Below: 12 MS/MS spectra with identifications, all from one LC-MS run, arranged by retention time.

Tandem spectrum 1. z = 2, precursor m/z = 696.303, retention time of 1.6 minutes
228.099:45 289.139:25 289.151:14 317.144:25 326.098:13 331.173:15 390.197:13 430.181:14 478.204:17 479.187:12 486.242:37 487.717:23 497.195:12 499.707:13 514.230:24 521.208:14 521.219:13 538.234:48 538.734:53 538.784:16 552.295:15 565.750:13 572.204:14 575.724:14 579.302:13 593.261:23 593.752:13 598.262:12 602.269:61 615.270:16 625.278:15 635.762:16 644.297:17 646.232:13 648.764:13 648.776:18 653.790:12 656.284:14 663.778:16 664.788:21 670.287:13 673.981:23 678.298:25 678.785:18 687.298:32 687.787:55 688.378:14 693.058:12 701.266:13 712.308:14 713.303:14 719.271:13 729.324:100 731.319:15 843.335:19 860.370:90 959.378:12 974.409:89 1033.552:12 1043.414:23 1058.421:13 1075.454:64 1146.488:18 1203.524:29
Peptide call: STGATNMNEHSSR
Confidence: almost certain, 99%
Lower-ranked matches: none found
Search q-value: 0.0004; Neutral mass: 1390.591 Da
Fragment assignments:
  228.099 b3-H2O
  289.151 a4
  317.144 b4
  331.173 y3-H2O
  479.187 y8-NH3^2
  486.242 y4
  487.717 y8^2
  514.230 b6-H2O
  538.234 y9^2
  538.734 y9^2+i
  593.261 y11-H2O^2
  593.752 y11-NH3^2
  598.262 y5-NH3
  602.269 y11^2
  687.298 precursor-H2O^2
  687.787 precursor-NH3^2
  712.308 y6-NH3
  729.324 y6
  843.335 y7-NH3
  860.370 y7
  974.409 y8
  1043.414 b10
  1058.421 y9-NH3
  1075.454 y9
  1146.488 y10
  1203.524 y11

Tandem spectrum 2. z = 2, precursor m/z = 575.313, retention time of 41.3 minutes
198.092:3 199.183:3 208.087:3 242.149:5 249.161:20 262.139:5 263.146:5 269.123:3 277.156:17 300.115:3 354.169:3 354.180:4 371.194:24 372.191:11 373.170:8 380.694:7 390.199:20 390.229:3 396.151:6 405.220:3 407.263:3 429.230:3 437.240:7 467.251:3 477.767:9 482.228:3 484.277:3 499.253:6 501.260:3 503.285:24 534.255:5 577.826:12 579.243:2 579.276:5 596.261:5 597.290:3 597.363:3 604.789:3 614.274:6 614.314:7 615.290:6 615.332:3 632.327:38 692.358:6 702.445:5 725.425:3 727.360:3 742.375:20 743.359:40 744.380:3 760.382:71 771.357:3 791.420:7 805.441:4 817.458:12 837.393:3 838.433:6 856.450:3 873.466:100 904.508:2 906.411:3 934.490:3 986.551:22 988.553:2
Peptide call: YLIQEIQDK
Confidence: almost certain, 99%
Lower-ranked matches: none found
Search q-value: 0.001; Neutral mass: 1148.611 Da
Fragment assignments:
  242.149 int(IQ)
  249.161 a2
  262.139 y2
  277.156 b2
  371.194 int(IQE)
  372.191 y3-H2O
  373.170 y3-NH3
  380.694 y6^2
  390.199 y3
  437.240 y7^2
  484.277 int(LIQE)
  499.253 int(QEIQ)
  503.285 y4
  614.314 y5-H2O
  615.290 y5-NH3
  632.327 y5
  742.375 y6-H2O
  743.359 y6-NH3
  760.382 y6
  856.450 y7-NH3
  873.466 y7
  986.551 y8

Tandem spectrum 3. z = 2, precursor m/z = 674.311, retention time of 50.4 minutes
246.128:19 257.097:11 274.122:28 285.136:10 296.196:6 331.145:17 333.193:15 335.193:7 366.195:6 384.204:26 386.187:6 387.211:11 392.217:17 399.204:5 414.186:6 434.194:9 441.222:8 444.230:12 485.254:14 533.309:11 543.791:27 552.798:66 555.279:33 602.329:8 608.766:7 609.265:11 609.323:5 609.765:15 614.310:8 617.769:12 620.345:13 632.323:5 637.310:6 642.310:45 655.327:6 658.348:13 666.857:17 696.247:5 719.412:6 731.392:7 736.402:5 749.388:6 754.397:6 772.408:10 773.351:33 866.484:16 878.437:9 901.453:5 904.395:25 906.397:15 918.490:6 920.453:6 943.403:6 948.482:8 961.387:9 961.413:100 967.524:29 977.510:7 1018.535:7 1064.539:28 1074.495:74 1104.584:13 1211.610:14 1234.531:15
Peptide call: IC[+57.0215]LGMMTYGSSK
Confidence: almost certain, 99%
Lower-ranked matches: none found
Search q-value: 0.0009; Source protein: NADP-dependent oxidoreductase domain-containing protein (BJG266_LOCUS19731, A0A814LYK3); Neutral mass: 1346.607 Da
Fragment assignments:
  246.128 a2
  274.122 b2
  331.145 int(C[+57.0215]LG)
  387.211 b3
  444.230 b4
  608.766 y11-H2O^2
  609.265 y11-NH3^2
  609.765 y11-NH3^2+i
  617.769 y11^2
  642.310 y6
  773.351 y7
  904.395 y8
  943.403 y9-H2O
  961.413 y9
  1074.495 y10
  1234.531 y11
Likely co-fragmented peptide: HFSVEGQLEFR [z=2] - b2 285.136, y7 878.437, y8 977.510, y9 1064.539, y10 1211.610

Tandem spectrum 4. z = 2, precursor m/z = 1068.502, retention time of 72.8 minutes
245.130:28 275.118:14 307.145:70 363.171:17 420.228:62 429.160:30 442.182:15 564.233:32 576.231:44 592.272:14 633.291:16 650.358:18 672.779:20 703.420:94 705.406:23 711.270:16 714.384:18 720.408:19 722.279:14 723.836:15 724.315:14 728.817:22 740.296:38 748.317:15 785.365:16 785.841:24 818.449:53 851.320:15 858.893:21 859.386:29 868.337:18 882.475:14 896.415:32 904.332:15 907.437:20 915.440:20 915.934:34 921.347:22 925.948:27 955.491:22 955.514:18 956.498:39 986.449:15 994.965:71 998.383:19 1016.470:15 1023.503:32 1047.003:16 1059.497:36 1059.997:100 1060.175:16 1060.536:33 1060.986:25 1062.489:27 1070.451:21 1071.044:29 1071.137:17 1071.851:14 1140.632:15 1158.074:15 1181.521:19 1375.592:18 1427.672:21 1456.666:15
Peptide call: FPTDDYEEALHDGIILC[+57.0215]K
Confidence: almost certain, 99%
Lower-ranked matches: none found
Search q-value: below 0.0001; Neutral mass: 2134.989 Da
Fragment assignments:
  245.130 b2
  307.145 y2
  420.228 y3
  429.160 int(PTDD)
  576.231 b5
  703.420 y6
  818.449 y7
  858.893 b15^2
  868.337 b7
  915.440 b16^2
  915.934 b16^2+i
  955.514 y8
  986.449 b17-H2O^2
  994.965 y17^2
  1059.497 precursor-H2O^2
  1059.997 precursor-NH3^2
  1181.521 b10

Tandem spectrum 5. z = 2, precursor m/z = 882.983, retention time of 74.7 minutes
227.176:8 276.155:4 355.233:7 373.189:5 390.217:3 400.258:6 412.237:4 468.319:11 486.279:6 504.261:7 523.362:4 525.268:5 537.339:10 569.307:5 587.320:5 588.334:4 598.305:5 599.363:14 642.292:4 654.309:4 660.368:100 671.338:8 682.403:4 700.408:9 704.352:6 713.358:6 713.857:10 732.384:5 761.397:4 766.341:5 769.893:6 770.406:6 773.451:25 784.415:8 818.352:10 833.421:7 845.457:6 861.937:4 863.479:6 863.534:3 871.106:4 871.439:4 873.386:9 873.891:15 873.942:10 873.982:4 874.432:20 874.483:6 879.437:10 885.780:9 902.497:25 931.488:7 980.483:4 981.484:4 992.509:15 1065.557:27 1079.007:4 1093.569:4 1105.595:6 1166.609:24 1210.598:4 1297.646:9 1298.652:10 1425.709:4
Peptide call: ILIQMTYDIPSTTIR
Confidence: highly likely, 90%
Lower-ranked matches: none found
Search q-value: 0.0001; Neutral mass: 1763.951 Da
Fragment assignments:
  227.176 b2
  355.233 int(LIQ)
  373.189 int(IQM)
  468.319 b4
  486.279 int(LIQM)
  599.363 b5
  682.403 b6-H2O
  700.408 b6
  704.352 y12-H2O^2
  713.358 y12^2
  713.857 y12^2+i
  769.893 y13^2
  845.457 b7-H2O
  863.479 b7
  873.982 precursor-H2O^2
  874.483 precursor-H2O^2+i
  902.497 y8
  1065.557 y9
  1166.609 y10
  1297.646 y11
  1298.652 y11+i
  1425.709 y12

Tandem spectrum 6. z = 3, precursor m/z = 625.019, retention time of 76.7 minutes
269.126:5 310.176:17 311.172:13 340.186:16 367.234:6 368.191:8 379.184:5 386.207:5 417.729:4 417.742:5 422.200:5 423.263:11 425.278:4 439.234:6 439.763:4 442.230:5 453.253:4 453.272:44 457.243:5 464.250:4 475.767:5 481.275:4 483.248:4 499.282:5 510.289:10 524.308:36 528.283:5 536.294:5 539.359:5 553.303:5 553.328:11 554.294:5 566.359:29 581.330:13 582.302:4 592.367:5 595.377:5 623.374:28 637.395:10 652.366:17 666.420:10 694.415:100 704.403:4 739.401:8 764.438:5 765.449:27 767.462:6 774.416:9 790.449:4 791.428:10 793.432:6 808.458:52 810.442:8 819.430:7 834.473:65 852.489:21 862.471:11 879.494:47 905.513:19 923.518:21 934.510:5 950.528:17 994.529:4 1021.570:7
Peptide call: IPLEIGAASAAANGLTLYK
Confidence: almost certain, 99%
Lower-ranked matches: none found
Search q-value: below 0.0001; Neutral mass: 1872.035 Da
Fragment assignments:
  310.176 y2
  340.186 int(PLE)
  386.207 int(NGLT)
  423.263 y3
  425.278 a4
  453.272 b4
  475.767 y9^2
  524.308 y4
  566.359 b5
  581.330 int(PLEIGA)
  623.374 b6
  637.395 y5
  666.420 a7
  694.415 b7
  765.449 b8
  790.449 y7-H2O
  791.428 y7-NH3
  808.458 y7
  834.473 b9-H2O
  852.489 b9
  862.471 y8-NH3
  879.494 y8
  905.513 b10-H2O
  923.518 b10
  950.528 y9
  1021.570 y10

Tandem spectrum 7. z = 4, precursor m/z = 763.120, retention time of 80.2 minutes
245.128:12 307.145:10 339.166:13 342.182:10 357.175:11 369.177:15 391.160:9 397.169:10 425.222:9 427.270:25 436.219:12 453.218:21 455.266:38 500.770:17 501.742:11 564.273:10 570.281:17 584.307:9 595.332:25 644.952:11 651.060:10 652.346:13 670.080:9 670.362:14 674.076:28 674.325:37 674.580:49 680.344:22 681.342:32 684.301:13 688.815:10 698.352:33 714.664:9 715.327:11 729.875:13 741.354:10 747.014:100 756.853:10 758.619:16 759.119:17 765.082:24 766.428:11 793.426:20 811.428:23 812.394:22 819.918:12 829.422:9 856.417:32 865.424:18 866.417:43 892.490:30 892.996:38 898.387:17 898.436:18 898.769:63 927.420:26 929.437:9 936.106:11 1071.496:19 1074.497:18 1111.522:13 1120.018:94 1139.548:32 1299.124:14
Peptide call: QVEPPFIPPIHSDFAHYFDKEFTC[+57.0215]K
Confidence: highly likely, 90%
Lower-ranked matches: none found
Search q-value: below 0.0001; Neutral mass: 3048.451 Da
Fragment assignments:
  307.145 y2
  339.166 b3-H2O
  342.182 int(PPF)
  357.175 b3
  391.160 y3-NH3
  436.219 b4-H2O
  455.266 int(PPFI)
  674.076 y22^4
  674.325 y22^4+i
  674.580 y22^4+2i
  680.344 b6-H2O
  684.301 y5
  698.352 b6
  714.664 y17^3
  747.014 y18^3
  758.619 precursor-H2O^4
  793.426 b7-H2O
  811.428 b7
  812.394 y6
  829.422 b15-H2O^2
  898.436 y22^3
  927.420 y7
  1071.496 y17^2
  1074.497 y8
  1111.522 y18-NH3^2
  1120.018 y18^2

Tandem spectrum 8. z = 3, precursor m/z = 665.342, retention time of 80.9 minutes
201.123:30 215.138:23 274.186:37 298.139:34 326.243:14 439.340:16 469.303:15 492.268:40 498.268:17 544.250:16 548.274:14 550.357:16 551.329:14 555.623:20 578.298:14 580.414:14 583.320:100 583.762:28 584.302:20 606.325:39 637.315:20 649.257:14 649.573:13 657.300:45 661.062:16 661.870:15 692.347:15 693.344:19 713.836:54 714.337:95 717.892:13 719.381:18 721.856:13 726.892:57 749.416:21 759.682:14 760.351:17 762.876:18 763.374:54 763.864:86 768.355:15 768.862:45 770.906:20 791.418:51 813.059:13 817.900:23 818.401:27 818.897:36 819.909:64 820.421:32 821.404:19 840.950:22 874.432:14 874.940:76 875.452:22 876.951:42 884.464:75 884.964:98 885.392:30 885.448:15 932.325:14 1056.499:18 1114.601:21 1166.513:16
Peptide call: ELILVLFDESHDPPDVR
Confidence: highly likely, 90%
Lower-ranked matches: none found
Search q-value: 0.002; Neutral mass: 1993.004 Da
Fragment assignments:
  215.138 a2
  274.186 y2
  326.243 int(ILV)
  469.303 b4
  550.357 b5-H2O
  583.320 y5
  583.762 y10^2
  657.300 y11^2
  713.836 y12^2
  763.374 y13^2
  819.909 y14^2
  1166.513 y10

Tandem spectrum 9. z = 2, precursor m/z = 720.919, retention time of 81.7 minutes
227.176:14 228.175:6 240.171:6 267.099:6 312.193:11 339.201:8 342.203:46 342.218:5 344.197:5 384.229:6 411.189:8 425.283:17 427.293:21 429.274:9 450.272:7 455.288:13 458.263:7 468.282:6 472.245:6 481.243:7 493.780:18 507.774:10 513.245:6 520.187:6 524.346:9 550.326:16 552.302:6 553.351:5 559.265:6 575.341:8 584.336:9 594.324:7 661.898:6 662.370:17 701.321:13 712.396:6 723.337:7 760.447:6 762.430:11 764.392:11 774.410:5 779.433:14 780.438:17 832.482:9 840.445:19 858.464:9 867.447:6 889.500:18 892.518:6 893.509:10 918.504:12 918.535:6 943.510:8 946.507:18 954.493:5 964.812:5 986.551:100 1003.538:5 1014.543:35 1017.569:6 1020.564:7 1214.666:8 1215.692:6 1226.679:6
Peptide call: IIDLPGIGSSILDK
Confidence: highly likely, 90%
Lower-ranked matches: LIDLPGIGSSILDK (less likely, 10%)
Neutral mass: 1439.823 Da
Fragment assignments (top candidate):
  227.176 b2
  342.203 b3
  427.293 a4
  455.288 b4
  493.780 y10^2
  550.326 y11^2
  575.341 y5
  662.370 y6
  832.482 y8
  889.500 y9
  986.551 y10
  1214.666 y12

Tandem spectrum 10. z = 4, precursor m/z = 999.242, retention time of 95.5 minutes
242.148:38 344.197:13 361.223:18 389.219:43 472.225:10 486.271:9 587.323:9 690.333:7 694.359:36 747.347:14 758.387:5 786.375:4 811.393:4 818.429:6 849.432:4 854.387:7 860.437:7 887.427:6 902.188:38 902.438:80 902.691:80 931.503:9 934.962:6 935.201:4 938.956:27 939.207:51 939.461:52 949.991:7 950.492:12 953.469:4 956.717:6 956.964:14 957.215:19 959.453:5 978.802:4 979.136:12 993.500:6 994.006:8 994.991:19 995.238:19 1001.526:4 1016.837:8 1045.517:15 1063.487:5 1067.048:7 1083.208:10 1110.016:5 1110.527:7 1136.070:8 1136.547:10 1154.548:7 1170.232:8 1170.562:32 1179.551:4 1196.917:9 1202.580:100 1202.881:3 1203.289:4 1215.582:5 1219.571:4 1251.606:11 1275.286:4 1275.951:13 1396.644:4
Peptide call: GIAFPTC[+57.0215]LSINNYIC[+57.0215]HFSPLVSDPDMILKDDDVVK
Confidence: highly likely, 90%
Lower-ranked matches: none found
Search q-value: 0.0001; Neutral mass: 3992.939 Da
Fragment assignments:
  242.148 b3
  361.223 a4
  389.219 b4
  472.225 int(PTC[+57.0215]L)
  486.271 b5
  587.323 b6
  690.333 y6
  694.359 y12^2
  747.347 b7
  786.375 y14-H2O^2
  818.429 y7
  860.437 b8
  931.503 y8
  938.956 y32^4
  939.207 y32^4+i
  939.461 y32^4+2i
  949.991 y17^2
  950.492 y17^2+i
  956.717 y33^4
  956.964 y33^4+i
  957.215 y33^4+2i
  978.802 y25^3
  979.136 y25^3+i
  993.500 y18^2
  994.006 y18^2+i
  994.991 precursor-NH3^4
  995.238 precursor-NH3^4+i
  1045.517 y27^3
  1067.048 y19^2
  1083.208 y28^3
  1136.547 y29^3
  1170.232 y30^3
  1202.580 y31^3
  1215.582 y21^2
  1251.606 y32^3
  1275.286 y33^3

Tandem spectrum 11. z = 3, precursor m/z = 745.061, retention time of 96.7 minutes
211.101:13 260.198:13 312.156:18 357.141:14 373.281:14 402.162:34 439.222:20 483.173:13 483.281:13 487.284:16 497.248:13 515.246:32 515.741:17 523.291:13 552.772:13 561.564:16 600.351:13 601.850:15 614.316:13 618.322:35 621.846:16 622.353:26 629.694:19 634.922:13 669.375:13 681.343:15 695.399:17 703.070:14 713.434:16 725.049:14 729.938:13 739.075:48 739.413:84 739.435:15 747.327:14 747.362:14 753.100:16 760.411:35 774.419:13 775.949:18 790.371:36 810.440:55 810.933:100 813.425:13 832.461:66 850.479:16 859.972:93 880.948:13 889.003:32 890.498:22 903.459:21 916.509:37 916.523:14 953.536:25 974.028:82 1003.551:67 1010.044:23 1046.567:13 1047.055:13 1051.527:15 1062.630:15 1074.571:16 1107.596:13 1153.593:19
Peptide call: SGAADLVTEFDQRVEEILIK
Confidence: highly likely, 90%
Lower-ranked matches: none found
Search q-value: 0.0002; Neutral mass: 2232.161 Da
Fragment assignments:
  260.198 y2
  373.281 y3
  402.162 b5
  515.246 b6
  614.316 b7
  621.846 y10^2
  695.399 y11^2
  810.440 y13^2
  859.972 y14^2
  916.509 y15^2
  974.028 y16^2

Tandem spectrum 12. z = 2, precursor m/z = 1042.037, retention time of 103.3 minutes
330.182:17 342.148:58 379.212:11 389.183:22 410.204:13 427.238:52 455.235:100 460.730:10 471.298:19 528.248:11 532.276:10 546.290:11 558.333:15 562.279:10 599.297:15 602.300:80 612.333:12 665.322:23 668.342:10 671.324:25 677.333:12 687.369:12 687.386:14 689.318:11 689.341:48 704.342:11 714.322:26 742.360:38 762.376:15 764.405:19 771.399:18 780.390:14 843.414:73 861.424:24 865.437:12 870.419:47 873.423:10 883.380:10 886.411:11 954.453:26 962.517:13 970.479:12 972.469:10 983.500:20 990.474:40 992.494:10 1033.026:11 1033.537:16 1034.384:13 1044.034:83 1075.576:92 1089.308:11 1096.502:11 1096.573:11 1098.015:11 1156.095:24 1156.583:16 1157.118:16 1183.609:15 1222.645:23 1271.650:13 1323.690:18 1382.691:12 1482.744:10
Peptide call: [-17.0265]-QVMLFSATFPLTVDDFIR
Confidence: almost certain, 99%
Lower-ranked matches: none found
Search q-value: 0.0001; Neutral mass: 2082.059 Da
Fragment assignments:
  342.148 b3
  427.238 a4
  455.235 b4
  602.300 b5
  665.322 y5
  671.324 b6-H2O
  689.341 b6
  742.360 b7-H2O
  764.405 y6
  843.414 b8-H2O
  861.424 b8
  865.437 y7
  990.474 b9-H2O
  1033.026 precursor-H2O^2
  1033.537 precursor-NH3^2
  1075.576 y9
  1222.645 y10
  1323.690 y11

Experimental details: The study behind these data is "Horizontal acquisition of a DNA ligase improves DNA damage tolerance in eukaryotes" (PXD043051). The sample comes from Adineta vaga. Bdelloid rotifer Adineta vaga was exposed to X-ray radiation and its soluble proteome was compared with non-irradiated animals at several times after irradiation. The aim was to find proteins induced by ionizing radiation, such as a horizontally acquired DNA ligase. Sample conditions: material: whole animal soluble protein extract. Cleaved with trypsin. MS/MS acquired on timsTOF Pro.